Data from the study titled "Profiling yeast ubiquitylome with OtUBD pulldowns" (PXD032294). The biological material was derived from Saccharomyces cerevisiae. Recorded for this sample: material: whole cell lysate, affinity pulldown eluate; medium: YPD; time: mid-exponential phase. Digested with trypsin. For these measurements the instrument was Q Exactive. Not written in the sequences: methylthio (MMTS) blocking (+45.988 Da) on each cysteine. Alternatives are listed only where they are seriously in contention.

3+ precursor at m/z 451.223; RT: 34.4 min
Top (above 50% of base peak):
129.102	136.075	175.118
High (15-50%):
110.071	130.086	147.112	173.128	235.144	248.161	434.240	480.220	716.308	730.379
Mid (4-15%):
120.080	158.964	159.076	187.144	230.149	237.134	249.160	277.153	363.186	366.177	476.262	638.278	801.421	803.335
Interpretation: VHENPNANIDTK (very strong)
Modifications: none | Calculated monoisotopic mass: 1350.6528 Da | Share of listed intensity explained: 42% | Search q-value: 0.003 | Precursor neutral mass: 1350.647 Da
Identified fragments: y1 (147.112), y2 (248.161), y3 (363.186), b2 (237.134), b3 (366.177), b4 (480.220), y1-H2O (129.102), y1-NH3 (130.086), y2-H2O (230.149), imm. H (110.071)